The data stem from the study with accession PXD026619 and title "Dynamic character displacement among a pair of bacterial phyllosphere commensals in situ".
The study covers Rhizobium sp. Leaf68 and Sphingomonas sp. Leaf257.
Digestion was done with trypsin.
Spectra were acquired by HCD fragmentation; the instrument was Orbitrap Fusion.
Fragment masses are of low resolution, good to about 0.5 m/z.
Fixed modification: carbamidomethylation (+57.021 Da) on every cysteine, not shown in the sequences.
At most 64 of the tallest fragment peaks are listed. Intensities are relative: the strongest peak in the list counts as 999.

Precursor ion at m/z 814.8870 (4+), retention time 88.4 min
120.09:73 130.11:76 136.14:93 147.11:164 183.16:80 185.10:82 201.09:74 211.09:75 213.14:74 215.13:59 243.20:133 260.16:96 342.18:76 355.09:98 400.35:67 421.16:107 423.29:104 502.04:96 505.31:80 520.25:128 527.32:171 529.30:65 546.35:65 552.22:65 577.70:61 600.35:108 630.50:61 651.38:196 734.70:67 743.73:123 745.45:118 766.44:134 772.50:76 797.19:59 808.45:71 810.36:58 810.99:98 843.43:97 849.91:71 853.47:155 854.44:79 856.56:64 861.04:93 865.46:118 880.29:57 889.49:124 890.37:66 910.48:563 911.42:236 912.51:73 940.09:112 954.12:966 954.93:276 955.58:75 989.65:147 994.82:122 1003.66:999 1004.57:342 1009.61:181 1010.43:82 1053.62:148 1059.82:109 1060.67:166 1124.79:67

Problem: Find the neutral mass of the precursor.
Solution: Computed: 3255.519 Da. Method: (m/z − 1.00728) × 4.

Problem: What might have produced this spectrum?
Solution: GSFEVPKGMTMGHEMTGEVIEVGSDVEYIK, high

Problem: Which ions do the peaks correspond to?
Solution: immonium F = 120.09, y1-17 = 130.11, immonium Y = 136.14, y1 = 147.11, y2-17 = 243.20, y2 = 260.16, b4 = 421.16, y3 = 423.29, y9^2 = 505.31, b5 = 520.25, y4 = 552.22, y5 = 651.38, b7 = 745.45, y6 = 766.44, y7 = 853.47, y7 iso1 = 854.44, b16^2 = 861.04, b17^2 = 889.49, y8 = 910.48, y8 iso1 = 911.42, b18^2 = 954.12, b19^2 = 1003.66, y9 = 1009.61, y9 iso1 = 1010.43, b21^2 = 1124.79

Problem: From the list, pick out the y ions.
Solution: y1, y2, y3, y4, y5, y6, y7, y8 and y9.

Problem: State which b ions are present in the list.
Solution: b4, b5, b7, b16, b17, b18, b19 and b21.

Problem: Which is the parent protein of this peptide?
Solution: Glutathione-independent formaldehyde dehydrogenase (HLV41_18970, A0A7Y7USL1, Sphingomonas sanguinis), residues 58 to 87 (shared; other genes: 1).

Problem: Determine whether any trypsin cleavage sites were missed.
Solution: 1, located after K7.